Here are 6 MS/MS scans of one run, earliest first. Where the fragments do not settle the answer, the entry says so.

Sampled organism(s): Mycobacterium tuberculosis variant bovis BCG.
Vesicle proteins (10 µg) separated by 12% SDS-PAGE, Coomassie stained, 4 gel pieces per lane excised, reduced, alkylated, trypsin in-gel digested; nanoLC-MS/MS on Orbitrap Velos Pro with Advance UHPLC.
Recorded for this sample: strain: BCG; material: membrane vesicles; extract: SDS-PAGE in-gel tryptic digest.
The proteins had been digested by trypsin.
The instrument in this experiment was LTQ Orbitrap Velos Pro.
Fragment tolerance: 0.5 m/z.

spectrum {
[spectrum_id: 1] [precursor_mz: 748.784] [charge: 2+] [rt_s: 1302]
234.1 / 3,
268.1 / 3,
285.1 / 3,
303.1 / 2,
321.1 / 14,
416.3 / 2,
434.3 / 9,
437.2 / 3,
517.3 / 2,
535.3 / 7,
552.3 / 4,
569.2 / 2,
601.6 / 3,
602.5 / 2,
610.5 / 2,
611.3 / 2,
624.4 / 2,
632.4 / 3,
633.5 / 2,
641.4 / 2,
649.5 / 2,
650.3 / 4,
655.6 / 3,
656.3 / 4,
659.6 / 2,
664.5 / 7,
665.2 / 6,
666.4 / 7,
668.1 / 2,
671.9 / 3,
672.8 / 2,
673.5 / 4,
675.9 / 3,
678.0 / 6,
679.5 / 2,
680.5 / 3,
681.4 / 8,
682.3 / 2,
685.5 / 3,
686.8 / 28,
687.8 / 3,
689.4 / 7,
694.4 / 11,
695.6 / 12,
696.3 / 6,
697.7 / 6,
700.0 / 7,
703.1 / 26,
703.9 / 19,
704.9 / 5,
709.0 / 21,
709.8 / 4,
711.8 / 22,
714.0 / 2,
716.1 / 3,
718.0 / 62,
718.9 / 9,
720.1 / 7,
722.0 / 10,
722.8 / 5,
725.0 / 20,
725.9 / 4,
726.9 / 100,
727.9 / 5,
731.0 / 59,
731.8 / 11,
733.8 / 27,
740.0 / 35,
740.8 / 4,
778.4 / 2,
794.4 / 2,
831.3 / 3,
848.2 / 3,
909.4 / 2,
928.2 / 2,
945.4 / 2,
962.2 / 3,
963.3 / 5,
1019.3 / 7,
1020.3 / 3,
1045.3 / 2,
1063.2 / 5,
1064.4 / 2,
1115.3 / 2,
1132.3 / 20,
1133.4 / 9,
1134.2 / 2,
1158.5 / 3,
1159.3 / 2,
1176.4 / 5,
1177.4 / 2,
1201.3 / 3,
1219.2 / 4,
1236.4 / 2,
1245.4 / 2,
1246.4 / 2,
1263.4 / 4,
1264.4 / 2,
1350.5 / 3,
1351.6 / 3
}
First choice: YIC[Carbamidomethyl]DNQDTISSK, carrying an iron(III) ion in place of three protons (+52.911 Da) at an undetermined site 90%
Annotated peaks: 234.1 -> y2, 303.1 -> y3-H2O, 321.1 -> y3, 434.3 -> y4, 437.2 -> b3, 517.3 -> y5-H2O, 535.3 -> y5, 552.3 -> b4, 666.4 -> b5, 703.1 -> y6, 740.0 -> precursor-H2O++, 794.4 -> b6, 831.3 -> y7, 962.2 -> b7, 1045.3 -> b8-H2O, 1063.2 -> b8, 1064.4 -> b8 13C, 1158.5 -> b9-H2O, 1176.4 -> b9, 1177.4 -> b9 13C, 1245.4 -> b10-H2O, 1263.4 -> b10, 1264.4 -> b10 13C, 1350.5 -> b11, 1351.6 -> b11 13C

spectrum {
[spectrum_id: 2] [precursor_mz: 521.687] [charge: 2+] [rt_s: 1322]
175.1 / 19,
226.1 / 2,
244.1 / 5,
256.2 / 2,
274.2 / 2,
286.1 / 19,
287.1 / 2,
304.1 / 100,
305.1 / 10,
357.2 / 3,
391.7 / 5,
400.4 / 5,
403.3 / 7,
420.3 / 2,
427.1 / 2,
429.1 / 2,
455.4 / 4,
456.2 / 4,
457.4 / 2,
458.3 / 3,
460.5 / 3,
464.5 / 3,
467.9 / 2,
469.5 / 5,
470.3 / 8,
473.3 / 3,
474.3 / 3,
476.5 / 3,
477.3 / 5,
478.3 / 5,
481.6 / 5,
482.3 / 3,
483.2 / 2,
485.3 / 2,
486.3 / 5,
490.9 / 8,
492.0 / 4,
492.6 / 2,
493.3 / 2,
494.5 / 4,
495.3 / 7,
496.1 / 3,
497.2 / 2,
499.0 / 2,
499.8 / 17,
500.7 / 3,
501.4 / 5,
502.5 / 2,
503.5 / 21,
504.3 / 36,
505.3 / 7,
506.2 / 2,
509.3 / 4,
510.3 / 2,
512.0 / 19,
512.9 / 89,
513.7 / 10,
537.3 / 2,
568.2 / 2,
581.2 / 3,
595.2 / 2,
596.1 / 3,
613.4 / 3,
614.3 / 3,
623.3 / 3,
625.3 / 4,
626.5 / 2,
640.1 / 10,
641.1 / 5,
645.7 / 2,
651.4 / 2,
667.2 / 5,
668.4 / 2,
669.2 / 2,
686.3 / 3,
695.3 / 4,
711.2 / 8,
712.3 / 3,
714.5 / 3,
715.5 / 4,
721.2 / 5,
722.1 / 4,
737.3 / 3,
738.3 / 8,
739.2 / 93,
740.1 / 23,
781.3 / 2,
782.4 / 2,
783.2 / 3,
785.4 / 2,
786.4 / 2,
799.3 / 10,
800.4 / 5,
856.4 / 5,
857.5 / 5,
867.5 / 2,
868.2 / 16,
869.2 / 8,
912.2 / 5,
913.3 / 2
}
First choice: NEIDDVER, carrying an iron(III) ion in place of three protons (+52.911 Da) at an undetermined site 90%
Annotated peaks: 175.1 -> y1, 226.1 -> b2-H2O, 244.1 -> b2, 286.1 -> y2-H2O, 304.1 -> y2, 403.3 -> y3, 512.9 -> precursor-H2O++, 640.1 -> b5, 641.1 -> b5 13C, 721.2 -> b6-H2O, 739.2 -> b6, 740.1 -> b6 13C, 799.3 -> y6, 800.4 -> y6 13C, 868.2 -> b7, 869.2 -> b7 13C

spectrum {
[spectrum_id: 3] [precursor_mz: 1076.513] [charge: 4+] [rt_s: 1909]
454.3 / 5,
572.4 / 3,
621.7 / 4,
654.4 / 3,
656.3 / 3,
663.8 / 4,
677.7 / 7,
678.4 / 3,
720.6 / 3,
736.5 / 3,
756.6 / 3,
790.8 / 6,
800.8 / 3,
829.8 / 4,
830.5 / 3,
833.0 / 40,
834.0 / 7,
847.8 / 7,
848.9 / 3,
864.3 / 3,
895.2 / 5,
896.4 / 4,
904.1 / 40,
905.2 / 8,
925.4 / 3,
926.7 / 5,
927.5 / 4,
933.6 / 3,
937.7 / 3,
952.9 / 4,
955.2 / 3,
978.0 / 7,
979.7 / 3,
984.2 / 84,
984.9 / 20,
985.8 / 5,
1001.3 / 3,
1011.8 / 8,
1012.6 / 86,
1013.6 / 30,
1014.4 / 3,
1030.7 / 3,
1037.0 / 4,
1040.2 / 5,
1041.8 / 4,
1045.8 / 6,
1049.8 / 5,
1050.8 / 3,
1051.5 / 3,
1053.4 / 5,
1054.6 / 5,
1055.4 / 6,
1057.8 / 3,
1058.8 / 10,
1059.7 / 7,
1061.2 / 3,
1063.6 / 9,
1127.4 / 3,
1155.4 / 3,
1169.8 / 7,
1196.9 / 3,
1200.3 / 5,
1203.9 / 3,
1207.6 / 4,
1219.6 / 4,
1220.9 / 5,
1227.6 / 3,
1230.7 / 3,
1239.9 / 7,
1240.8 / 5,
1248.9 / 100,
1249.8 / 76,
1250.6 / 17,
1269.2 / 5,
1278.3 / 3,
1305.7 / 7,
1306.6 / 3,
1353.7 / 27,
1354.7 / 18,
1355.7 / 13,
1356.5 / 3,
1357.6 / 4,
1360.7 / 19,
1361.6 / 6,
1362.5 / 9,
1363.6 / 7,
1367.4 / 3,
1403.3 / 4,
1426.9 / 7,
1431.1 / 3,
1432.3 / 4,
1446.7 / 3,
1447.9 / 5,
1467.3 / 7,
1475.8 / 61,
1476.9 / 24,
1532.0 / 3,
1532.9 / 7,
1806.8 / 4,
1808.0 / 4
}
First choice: LMPDFWEFPTVSM[Oxidation]GLGPLNAIYQARFNHYLHDRGIK with an iron(III) ion in place of three protons (+52.911 Da) (unlocalised) 30%; alternatively LM[Oxidation]PDFWEFPTVSMGLGPLNAIYQARFNHYLHDRGIK and an iron(III) ion in place of three protons (+52.911 Da), position not fixed by the fragments 5%
Same sequence; the site is what is uncertain.
Annotated peaks (top candidate): 1054.6 -> y8, 1248.9 -> b22++, 1305.7 -> y10, 1306.6 -> y10 13C, 1353.7 -> y23++, 1806.8 -> b16-H2O

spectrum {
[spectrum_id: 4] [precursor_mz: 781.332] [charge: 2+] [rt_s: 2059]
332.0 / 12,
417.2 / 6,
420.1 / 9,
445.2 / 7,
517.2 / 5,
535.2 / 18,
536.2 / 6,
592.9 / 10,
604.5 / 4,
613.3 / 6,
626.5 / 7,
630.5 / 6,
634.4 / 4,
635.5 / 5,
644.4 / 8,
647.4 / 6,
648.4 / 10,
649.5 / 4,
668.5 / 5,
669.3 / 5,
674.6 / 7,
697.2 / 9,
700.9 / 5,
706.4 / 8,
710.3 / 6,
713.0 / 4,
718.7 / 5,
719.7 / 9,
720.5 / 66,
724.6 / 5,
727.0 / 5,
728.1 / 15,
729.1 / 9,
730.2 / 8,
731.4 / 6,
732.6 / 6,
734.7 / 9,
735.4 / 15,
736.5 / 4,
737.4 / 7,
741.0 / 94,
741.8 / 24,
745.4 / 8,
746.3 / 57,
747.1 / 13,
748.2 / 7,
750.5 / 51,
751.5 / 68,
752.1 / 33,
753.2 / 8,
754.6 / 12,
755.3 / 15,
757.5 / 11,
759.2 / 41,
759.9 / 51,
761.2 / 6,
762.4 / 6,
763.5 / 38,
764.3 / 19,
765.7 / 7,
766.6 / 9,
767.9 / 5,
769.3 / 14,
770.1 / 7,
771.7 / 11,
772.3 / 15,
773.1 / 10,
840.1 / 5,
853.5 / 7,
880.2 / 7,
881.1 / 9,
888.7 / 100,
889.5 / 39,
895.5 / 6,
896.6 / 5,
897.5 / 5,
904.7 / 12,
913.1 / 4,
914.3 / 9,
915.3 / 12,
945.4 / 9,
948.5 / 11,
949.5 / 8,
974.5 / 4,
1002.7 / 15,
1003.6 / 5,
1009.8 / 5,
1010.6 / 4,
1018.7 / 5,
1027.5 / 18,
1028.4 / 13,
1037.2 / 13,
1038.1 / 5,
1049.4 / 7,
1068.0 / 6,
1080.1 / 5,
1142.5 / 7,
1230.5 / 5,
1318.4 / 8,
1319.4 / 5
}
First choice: YEQILDVIDTGSR with an iron(III) ion in place of three protons (+52.911 Da) (unlocalised) 40%
Annotated peaks: 420.1 -> y4, 535.2 -> y5, 536.2 -> y5 13C, 647.4 -> b5, 648.4 -> y6, 649.5 -> y6 13C, 772.3 -> precursor-H2O++, 914.3 -> b7, 915.3 -> y8, 1027.5 -> b8, 1028.4 -> y9, 1142.5 -> b9

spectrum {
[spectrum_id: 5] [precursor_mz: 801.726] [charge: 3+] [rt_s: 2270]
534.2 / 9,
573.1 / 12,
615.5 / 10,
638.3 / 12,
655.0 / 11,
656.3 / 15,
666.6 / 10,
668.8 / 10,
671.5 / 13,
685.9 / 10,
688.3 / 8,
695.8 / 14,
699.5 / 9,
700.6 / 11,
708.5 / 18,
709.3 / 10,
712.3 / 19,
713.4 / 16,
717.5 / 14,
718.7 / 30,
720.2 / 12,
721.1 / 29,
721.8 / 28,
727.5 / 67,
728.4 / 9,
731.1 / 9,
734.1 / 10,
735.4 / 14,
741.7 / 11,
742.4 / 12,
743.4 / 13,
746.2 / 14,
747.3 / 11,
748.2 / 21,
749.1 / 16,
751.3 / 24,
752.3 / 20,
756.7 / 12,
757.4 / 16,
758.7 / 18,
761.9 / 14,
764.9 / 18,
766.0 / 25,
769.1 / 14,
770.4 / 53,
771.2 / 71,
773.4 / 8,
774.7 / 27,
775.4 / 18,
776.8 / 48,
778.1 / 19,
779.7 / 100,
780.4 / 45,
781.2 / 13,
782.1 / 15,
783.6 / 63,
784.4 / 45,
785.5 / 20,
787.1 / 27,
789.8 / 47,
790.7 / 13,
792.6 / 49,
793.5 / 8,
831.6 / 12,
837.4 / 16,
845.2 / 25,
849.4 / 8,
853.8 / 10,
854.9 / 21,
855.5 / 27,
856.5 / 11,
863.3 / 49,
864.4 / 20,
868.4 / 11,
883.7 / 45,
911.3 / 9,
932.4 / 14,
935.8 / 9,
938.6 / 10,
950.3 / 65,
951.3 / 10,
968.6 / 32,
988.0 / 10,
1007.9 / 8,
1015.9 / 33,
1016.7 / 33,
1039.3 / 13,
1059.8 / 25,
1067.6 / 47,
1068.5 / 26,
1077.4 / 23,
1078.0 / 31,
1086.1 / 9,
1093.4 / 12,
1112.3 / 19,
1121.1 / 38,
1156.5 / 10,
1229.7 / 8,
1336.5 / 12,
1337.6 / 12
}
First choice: ITGSALQALLVDQE[Methyl]SPQSDGESSG 35%
Annotated peaks: 638.3 -> y7, 727.5 -> b14++, 742.4 -> b8, 771.2 -> b15++, 837.4 -> b9-H2O, 855.5 -> b9, 856.5 -> b9 13C, 863.3 -> y9, 864.4 -> y9 13C, 883.7 -> b17++, 932.4 -> y10-H2O, 950.3 -> y10, 951.3 -> y10 13C, 968.6 -> b10, 1067.6 -> b11, 1068.5 -> b11 13C, 1078.0 -> b21++, 1093.4 -> y11, 1121.1 -> b22++, 1336.5 -> y13, 1337.6 -> y13 13C

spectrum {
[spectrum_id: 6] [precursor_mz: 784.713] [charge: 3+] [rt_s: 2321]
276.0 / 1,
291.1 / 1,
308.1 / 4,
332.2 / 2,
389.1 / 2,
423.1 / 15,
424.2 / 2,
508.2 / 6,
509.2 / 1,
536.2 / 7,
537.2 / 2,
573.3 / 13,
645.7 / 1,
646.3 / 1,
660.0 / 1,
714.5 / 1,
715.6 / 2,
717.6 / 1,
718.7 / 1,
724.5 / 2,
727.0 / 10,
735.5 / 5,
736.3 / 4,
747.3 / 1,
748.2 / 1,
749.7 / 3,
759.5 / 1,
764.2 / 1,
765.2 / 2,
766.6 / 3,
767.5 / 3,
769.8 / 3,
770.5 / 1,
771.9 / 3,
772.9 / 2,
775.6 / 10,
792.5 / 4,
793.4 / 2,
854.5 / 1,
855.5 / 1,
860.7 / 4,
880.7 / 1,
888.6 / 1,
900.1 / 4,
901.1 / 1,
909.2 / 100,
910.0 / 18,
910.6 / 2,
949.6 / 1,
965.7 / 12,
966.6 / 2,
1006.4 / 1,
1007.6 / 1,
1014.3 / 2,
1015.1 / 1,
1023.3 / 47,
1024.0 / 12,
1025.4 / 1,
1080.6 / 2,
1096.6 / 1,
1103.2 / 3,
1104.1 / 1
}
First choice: FC[Carbamidomethyl]DLPGIMQH[Carbamidomethyl]FTIPASAFDK 65%; alternatively FC[Carbamidomethyl]DLPGIMQHFTIPASAFD[Carbamidomethyl]K 5%
Same sequence; the site is what is uncertain.
Annotated peaks (top candidate): 308.1 -> b2, 423.1 -> b3, 424.2 -> b3 13C, 508.2 -> a4, 536.2 -> b4, 537.2 -> b4 13C, 735.5 -> y7, 766.6 -> y13-H2O++, 775.6 -> y13++, 860.7 -> y15++, 900.1 -> y16-H2O++, 909.2 -> y16++, 965.7 -> y17++, 1023.3 -> y18++, 1103.2 -> y19++